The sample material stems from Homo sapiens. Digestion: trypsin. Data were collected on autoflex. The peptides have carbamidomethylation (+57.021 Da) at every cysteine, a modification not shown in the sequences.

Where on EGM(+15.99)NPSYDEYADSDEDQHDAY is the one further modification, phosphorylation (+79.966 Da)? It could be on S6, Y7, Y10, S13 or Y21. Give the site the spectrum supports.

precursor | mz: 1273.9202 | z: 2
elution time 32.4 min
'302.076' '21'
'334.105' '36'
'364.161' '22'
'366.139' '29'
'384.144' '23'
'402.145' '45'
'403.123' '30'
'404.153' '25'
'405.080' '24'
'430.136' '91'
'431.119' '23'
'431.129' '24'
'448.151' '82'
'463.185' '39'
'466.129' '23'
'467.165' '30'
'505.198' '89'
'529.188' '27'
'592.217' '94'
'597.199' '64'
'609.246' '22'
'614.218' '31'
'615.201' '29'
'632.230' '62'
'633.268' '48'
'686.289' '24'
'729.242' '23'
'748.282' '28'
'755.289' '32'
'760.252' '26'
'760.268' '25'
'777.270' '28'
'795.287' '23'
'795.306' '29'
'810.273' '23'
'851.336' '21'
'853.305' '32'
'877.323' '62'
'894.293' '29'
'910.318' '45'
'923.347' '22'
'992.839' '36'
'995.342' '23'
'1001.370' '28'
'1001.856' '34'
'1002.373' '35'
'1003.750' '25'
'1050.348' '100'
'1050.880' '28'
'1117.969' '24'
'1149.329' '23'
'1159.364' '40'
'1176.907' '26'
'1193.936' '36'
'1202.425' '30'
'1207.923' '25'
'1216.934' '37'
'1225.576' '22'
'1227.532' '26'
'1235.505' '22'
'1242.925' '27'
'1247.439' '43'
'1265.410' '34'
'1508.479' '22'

The observation of y(9) at 1159.364 and b(10) at 1202.425 is consistent with S13 and inconsistent with Y10. S13 fits b(8) at 910.318, y(9) at 1159.364 and b(10) at 1202.425; the alternative, Y7, fails to. Checked against b(6) at 632.230, b(8) at 910.318 and y(9) at 1159.364: S13 fits, no fit for S6. The residue carrying it is S13: EGM(+15.99)NPSYDEYADS(+79.97)DEDQHDAY.

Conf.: almost certain, 99%
Ions assigned: 334.105 is b(3), 430.136 is b(4)-18, 431.119 is b(4)-17, 448.151 is b(4), 505.198 is y(4), 614.218 is b(6)-18, 615.201 is b(6)-17, 632.230 is b(6), 633.268 is y(5), 748.282 is y(6), 755.289 is int(PSYDEY), 777.270 is b(7)-18, 795.306 is b(7), 810.273 is y(13)-18^2, 877.323 is y(7), 910.318 is b(8), 992.839 is y(16)-18^2, 1001.370 is y(17)-98^2, 1050.348 is y(17)^2, 1159.364 is y(9), 1202.425 is b(10), 1247.439 is y(11)-98, 1265.410 is precursor-17^2, 1508.479 is y(12)